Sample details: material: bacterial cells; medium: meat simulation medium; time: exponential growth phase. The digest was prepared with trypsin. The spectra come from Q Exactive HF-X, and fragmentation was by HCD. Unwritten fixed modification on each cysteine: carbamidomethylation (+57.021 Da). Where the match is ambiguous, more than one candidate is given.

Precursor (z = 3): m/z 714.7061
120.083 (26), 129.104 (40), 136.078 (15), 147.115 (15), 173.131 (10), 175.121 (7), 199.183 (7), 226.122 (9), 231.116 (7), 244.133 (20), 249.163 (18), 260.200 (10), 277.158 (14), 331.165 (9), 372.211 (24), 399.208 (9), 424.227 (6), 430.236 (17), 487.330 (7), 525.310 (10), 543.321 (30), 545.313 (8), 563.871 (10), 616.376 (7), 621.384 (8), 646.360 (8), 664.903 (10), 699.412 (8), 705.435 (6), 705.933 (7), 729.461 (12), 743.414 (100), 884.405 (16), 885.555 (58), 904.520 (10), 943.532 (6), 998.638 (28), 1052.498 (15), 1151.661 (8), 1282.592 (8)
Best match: KAYGWDYPAFTVPTAVAER [fairly confident]
Modified residues: none
Bond coverage: 7 of 18
Protein match: Transketolase (tkt, A0AAW9JZU0)
Location: 276-294
Organism: Carnobacterium maltaromaticum
Measured neutral mass: 2141.096 Da
Stretches of unproven order: K1-Y7, P8-A9, T11-V12, A15-E18
Identified fragments: 120.083 immonium F | 136.078 immonium Y | 175.121 y1 | 372.211 y7²⁺ | 545.313 y5 | 646.360 y6 | 743.414 y7 | 884.405 b7 | 943.532 y9 | 1052.498 b9
Probable co-eluting peptide: VSDKIGVIENLLK, 2+, precursor 714.44. Ions: 147.115 y1 | 260.200 y2 | 430.236 b4 | 487.330 y4 | 543.321 b5 | 616.376 y5 | 699.412 b7 | 729.461 y6 | 885.555 y8 | 998.638 y9